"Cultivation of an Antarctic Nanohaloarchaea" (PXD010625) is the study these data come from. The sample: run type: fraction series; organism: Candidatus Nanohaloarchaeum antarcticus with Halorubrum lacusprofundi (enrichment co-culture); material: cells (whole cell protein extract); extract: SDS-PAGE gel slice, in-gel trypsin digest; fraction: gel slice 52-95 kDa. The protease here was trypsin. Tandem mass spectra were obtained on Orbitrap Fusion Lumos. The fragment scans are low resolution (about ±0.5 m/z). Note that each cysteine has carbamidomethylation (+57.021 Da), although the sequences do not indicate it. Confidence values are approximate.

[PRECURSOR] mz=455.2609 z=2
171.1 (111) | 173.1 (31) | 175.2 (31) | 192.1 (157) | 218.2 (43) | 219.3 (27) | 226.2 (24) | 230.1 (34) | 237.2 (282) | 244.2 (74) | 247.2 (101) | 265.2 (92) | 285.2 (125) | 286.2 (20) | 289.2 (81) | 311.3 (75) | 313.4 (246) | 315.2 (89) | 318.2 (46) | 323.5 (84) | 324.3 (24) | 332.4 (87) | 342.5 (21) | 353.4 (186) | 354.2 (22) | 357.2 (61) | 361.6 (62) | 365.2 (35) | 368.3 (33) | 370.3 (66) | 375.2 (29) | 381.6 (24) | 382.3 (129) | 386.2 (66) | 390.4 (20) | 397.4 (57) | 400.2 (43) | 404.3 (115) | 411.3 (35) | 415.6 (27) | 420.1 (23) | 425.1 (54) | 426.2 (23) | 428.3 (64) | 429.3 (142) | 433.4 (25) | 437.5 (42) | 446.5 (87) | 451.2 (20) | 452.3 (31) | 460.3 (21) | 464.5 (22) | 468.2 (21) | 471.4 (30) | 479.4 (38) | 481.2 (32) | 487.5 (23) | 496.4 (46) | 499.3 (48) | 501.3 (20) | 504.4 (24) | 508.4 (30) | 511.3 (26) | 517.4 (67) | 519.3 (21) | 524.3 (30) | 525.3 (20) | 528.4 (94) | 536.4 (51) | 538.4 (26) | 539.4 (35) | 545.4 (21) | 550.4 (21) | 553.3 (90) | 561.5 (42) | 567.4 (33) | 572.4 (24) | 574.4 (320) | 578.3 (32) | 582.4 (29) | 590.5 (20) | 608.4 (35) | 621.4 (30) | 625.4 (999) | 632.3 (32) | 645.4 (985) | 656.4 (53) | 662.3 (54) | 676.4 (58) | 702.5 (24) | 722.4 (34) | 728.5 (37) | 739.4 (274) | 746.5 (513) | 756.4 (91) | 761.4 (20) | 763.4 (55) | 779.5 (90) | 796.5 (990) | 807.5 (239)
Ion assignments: 244.2: y2 +PK; 315.2: y3 +A; 429.3: y4 +N; 528.4: y5 +V; 625.4: y6 +P; 313.4: y6++; 739.4: y7 +N; 796.5: y8 +G; 171.1: b2 +IG; 285.2: b3 +N; 382.3: b4 +P; 481.2: b5 +V; 763.4: b8 +NAP; 226.2: y2-H2O; 511.3: y5-NH3; 608.4: y6-NH3; 722.4: y7-NH3; 779.5: y8-NH3; 365.2: b4-NH3; 578.3: b6-NH3; 746.5: b8-NH3; 446.5: precursor-H2O++
Peptide: IGNPVNAPK
Posterior probability: 99%
Close rivals: none found
Chemical formula: C40H68N12O12
Mass error: -0.8 ppm
Intensity explained: 45%
Cleavages seen: 8 of 8
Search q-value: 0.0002
Order not fixed by the main ion series: none